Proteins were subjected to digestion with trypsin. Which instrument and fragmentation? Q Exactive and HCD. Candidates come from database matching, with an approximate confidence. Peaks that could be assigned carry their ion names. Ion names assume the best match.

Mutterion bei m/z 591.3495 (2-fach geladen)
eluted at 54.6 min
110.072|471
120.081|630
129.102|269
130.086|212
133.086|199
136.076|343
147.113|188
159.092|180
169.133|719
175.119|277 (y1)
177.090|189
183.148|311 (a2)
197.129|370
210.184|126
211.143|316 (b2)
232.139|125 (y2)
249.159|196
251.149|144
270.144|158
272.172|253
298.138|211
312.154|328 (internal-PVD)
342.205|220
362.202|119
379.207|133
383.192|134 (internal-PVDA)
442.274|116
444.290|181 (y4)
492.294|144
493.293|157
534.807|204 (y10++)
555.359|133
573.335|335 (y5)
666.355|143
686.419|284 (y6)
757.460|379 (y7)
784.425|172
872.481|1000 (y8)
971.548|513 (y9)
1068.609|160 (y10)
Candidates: {"LPVDALEVLGR": "99%"}
Modified residues: none
Calculated monoisotopic mass: 1180.6816 Da
Mass error: +2.4 ppm
Share of listed intensity explained: 42%
Bonds covered: 9 of 10
Precursor neutral mass: 1180.684 Da